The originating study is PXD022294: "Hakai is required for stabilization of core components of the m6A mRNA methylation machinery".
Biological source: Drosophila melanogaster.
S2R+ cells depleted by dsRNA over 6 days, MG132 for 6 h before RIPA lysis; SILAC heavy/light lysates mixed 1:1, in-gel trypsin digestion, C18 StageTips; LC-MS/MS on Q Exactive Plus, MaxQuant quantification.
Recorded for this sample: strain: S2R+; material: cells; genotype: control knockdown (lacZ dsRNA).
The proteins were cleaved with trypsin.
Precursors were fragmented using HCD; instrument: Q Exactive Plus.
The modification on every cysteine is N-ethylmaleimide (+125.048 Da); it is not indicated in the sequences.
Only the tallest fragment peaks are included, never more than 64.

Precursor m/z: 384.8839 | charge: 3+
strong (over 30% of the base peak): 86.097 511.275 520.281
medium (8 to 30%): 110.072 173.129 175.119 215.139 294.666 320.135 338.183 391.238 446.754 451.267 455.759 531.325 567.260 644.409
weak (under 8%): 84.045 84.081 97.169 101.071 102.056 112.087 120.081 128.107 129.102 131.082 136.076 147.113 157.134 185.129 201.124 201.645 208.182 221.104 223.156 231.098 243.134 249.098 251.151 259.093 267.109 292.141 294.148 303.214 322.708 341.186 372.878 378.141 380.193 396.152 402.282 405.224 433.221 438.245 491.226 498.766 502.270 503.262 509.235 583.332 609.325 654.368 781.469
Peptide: LEEHLEVKR
Probability: 99%
Mods: none; Elemental formula: C50H85N15O16; Precursor error: -0.0 ppm; Backbone bonds with an ion: 8 of 8; Neutral mass: 1151.630 Da
Interpreted peaks: [(84.045, "Imm-E-18"), (84.081, "Imm-K-17"), (86.097, "Imm-L/I"), (102.056, "Imm-E"), (110.072, "Imm-H"), (112.087, "Imm-R-17"), (175.119, "y1"), (201.645, "y3(2+)"), (215.139, "a2"), (223.156, "HL-28 internal"), (231.098, "EE-28 internal"), (243.134, "b2"), (249.098, "EH-18 internal"), (251.151, "HL internal"), (259.093, "EE internal"), (267.109, "EH internal"), (303.214, "y2"), (322.708, "y5(2+)"), (378.141, "EEH-18 internal"), (380.193, "EHL internal"), (391.238, "y6(2+)"), (396.152, "EEH internal"), (402.282, "y3"), (446.754, "y7-18(2+)"), (455.759, "y7(2+)"), (491.226, "b4-18"), (509.235, "b4"), (511.275, "y8-18(2+)"), (520.281, "y8(2+)"), (531.325, "y4"), (644.409, "y5"), (781.469, "y6")]